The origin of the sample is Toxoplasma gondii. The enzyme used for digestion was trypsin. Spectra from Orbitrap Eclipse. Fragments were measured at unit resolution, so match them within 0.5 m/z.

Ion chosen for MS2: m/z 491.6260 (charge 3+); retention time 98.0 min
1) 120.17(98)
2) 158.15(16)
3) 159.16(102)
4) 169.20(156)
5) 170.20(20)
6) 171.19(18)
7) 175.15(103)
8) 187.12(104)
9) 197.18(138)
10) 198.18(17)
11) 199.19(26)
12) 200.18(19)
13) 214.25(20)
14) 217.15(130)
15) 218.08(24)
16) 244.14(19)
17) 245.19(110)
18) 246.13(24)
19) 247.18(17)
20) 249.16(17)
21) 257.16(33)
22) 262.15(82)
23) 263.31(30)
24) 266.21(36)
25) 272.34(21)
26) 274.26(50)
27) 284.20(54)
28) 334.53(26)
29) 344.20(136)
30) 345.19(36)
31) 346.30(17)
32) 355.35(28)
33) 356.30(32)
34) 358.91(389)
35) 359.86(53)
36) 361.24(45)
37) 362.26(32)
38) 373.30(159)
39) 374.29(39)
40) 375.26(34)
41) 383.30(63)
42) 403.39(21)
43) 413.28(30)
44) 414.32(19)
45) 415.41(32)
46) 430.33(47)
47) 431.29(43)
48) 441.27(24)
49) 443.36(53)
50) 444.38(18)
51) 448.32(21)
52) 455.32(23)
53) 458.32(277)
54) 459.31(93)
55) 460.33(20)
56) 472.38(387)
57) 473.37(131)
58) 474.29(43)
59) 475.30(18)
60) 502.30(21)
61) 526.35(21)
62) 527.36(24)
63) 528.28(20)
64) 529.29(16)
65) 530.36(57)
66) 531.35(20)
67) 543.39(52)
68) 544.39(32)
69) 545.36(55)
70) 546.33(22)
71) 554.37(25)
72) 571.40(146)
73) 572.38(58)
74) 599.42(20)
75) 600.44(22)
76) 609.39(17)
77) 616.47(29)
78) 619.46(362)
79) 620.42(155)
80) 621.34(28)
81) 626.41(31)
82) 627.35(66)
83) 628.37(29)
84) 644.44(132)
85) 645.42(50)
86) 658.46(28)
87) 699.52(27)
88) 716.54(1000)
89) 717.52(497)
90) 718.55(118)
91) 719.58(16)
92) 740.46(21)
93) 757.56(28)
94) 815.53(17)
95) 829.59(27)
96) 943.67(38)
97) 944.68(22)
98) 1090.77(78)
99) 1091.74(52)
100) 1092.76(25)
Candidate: VSPVFNIPFVVVR
Confidence: 99%
Mods: none; Precursor error: +0.7 ppm; Backbone bonds with an ion: 11 of 12; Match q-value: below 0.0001; From protein: Uncharacterized protein (TGME49_274120, S8GJQ7); Position in protein: 265-277; Neutral mass: 1471.856 Da; Residues the ladder does not order: V1-S2
Annotated peaks: [(175.15, "y1"), (274.26, "y2"), (373.30, "y3"), (472.38, "y4"), (619.46, "y5"), (716.54, "y6"), (358.91, "y6^2+"), (829.59, "y7"), (415.41, "y7^2+"), (943.67, "y8"), (1090.77, "y9"), (187.12, "b2"), (284.20, "b3"), (383.30, "b4"), (530.36, "b5"), (644.44, "b6"), (757.56, "b7"), (600.44, "b11^2+"), (356.30, "y3-NH3"), (455.32, "y4-NH3"), (169.20, "b2-H2O"), (266.21, "b3-H2O"), (626.41, "b6-H2O"), (159.16, "a2"), (120.17, "imm. F"), (374.29, "y3 13C"), (473.37, "y4 13C"), (531.35, "b5 13C"), (620.42, "y5 13C"), (645.42, "b6 13C"), (717.52, "y6 13C"), (944.68, "y8 13C"), (1091.74, "y9 13C")]